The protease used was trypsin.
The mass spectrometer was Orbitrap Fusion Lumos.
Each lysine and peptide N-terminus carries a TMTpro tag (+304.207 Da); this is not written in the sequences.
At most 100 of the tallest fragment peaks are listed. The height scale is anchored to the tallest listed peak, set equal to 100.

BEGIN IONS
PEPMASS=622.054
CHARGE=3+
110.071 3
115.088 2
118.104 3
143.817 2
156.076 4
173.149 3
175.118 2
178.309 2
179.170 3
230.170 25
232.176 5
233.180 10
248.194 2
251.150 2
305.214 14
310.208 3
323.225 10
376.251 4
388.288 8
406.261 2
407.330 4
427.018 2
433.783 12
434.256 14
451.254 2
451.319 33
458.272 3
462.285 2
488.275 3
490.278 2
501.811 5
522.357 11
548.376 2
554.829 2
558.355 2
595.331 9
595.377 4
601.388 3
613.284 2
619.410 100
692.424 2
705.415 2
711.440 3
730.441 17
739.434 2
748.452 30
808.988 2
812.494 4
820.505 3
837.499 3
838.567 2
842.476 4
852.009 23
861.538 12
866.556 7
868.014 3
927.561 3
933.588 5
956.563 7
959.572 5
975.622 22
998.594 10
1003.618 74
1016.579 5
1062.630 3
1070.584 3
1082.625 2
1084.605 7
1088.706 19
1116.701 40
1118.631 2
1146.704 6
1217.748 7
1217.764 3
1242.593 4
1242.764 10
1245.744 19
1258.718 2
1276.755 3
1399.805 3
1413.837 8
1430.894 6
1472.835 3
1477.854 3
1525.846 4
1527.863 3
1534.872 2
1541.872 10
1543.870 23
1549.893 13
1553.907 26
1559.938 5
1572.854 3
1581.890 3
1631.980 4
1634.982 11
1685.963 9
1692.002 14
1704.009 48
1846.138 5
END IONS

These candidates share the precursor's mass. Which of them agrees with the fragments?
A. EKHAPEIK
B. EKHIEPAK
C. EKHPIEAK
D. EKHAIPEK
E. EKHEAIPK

B, EKHIEPAK. b and y ions that find a matching peak: 9 for A, 15 for B, 10 for C, 9 for D and 10 for E.

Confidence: very strong, 99%
Annotated peaks:
110.071,imm H
251.150,HI internal
305.214,intact tag
310.208,y3²⁺
406.261,a1
433.783,b2²⁺
434.256,b1
451.319,y1
522.357,y2
619.410,y3
730.441,y4-H2O
748.452,y4
812.494,KHIE internal
838.567,a2
861.538,y5
866.556,b2
975.622,a3
998.594,y6
1003.618,b3
1088.706,a4
1116.701,b4
1217.748,a5
1245.744,b5
1413.837,b7
1430.894,y7